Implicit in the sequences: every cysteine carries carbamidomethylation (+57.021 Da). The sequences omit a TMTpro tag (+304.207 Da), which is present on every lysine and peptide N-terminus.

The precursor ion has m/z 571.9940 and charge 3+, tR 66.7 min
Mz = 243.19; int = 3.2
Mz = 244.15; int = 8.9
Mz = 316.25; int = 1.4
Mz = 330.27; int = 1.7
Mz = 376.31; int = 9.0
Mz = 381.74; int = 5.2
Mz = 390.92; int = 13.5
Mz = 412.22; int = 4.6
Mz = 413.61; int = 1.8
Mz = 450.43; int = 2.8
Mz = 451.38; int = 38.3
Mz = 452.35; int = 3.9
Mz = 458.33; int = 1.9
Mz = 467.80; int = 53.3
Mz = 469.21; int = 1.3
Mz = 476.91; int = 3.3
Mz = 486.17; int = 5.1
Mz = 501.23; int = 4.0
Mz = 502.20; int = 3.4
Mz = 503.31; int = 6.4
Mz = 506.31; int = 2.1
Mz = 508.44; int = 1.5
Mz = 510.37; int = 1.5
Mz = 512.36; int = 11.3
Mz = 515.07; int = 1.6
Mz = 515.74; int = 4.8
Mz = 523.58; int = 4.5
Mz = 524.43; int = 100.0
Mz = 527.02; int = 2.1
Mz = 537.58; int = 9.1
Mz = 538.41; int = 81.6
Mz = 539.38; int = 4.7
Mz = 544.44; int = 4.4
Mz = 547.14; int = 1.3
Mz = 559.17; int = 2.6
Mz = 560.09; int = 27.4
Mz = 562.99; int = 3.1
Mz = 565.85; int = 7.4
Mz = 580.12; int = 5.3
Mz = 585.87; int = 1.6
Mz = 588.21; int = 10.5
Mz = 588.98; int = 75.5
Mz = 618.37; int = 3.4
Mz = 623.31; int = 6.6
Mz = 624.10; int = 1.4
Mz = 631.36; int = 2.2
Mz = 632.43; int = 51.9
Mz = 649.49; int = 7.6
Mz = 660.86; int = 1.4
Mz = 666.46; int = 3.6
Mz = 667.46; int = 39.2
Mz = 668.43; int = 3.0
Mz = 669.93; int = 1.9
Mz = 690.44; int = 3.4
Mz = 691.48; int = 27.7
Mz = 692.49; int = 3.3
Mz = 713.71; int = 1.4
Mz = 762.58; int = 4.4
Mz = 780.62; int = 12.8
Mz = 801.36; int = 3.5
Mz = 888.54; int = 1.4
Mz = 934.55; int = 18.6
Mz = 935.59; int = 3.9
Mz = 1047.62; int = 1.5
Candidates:
  APAFDQLESK (secure, 99%)
Mods: only the fixed ones | Elemental formula: C65[13C]14H126N14[15N]4O23 | Calculated mass: 1712.9594 Da | Matched intensity: 77% | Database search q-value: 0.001 | Organism: Streptomyces venezuelae | Precursor neutral mass: 1712.960 Da | Order taken from the database: P2-A3, D5-Q6
Peak labels:
451.38,y1
538.41,y2
667.46,y3
780.62,y4
390.92,y4(2+)
512.36,y6(2+)
376.31,b1
544.44,b3
691.48,b4
934.55,b6
467.80,b6(2+)
1047.62,b7
524.43,b7(2+)
588.98,b8(2+)
632.43,b9(2+)
649.49,y3-H2O
762.58,y4-H2O
452.35,y1 iso1
539.38,y2 iso1
668.43,y3 iso1
692.49,b4 iso1
935.59,b6 iso1

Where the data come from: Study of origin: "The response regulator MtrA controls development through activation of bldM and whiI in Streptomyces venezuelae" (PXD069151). Organism of origin: Streptomyces venezuelae. Experimental condition: strain: NRRL B-65442; material: mycelium from agar colonies; time: 5 days; mixed channels: wild type and mtrA deletion, each on MYM agar and R2YE agar; genome: NZ_CP018074.1. Peptides were generated by digestion with trypsin. Fragmentation by CID; spectra measured on Orbitrap Eclipse. Fragments were measured at unit resolution, so match them within 0.5 m/z.